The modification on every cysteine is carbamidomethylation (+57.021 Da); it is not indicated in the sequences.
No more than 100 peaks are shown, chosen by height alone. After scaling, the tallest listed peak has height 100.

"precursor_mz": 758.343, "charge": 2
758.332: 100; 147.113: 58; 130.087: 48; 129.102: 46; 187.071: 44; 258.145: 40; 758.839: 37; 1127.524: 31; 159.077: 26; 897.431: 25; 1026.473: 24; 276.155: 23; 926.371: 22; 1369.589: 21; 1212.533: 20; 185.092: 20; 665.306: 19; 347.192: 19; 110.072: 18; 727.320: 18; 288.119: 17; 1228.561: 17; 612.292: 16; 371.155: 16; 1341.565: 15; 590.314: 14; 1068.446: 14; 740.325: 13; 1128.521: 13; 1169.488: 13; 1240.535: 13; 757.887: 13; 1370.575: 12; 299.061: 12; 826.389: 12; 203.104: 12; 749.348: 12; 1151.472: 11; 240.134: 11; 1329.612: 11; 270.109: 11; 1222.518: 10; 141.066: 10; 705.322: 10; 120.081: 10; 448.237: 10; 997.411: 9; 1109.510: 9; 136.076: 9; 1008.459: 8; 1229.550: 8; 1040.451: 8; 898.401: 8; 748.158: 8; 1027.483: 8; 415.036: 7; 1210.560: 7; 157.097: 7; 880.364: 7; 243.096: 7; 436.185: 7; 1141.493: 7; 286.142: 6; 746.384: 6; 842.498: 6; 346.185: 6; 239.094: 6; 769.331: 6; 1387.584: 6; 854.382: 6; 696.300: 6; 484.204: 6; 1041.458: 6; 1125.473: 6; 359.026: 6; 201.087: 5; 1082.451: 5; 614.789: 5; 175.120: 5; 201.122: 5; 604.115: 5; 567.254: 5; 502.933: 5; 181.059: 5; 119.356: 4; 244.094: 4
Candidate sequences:
1. GETTTEAVDAATAEK with a sodium ion in place of a proton (+21.982 Da) (unlocalised) - 90%
Source protein: Immunoglobulin G-binding protein G (spg, P06654)
Residues: 240-254
Organism: Streptococcus sp.
Precursor neutral mass: 1514.671 Da
Peak annotations:
y(1): 147.113
y(1)-NH3: 130.087
y(1)-H2O: 129.102
b(2): 187.071
y(2)-H2O: 258.145
y(11): 1127.524
a(2): 159.077
y(9): 897.431
y(10): 1026.473
y(2): 276.155
b(9): 926.371
b(14): 1369.589
a(13): 1212.533
TT-H2O internal: 185.092
y(13)++: 665.306
y(3): 347.192
y(7): 727.320
b(3): 288.119
y(12): 1228.561
b(4)-H2O: 371.155
y(6): 590.314
b(11): 1068.446
y(11) iso1: 1128.521
b(12): 1169.488
b(13): 1240.535
y(8): 826.389
TT internal: 203.104
parent-H2O++: 749.348
b(12)-H2O: 1151.472
y(13): 1329.612
b(3)-H2O: 270.109
b(13)-H2O: 1222.518
y(4): 448.237
b(10): 997.411
y(11)-H2O: 1109.510
y(10)-H2O: 1008.459
a(11): 1040.451
y(10) iso1: 1027.483
y(12)-H2O: 1210.560
a(12): 1141.493
a(11) iso1: 1041.458
EA internal: 201.087
y(12)++: 614.789

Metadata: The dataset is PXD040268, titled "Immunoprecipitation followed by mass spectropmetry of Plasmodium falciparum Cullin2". In terms of species, the sample is from Plasmodium falciparum 3D7. The sample: material: asexual blood-stage parasites (saponin-isolated); genotype: PfCullin-2-cDDHA knock-in (HA-tagged); treatment: bait PfCullin-2-HA; extract: anti-HA immunoprecipitate. Enzyme: trypsin. For these measurements the instrument was Q Exactive HF and fragmentation was done by HCD.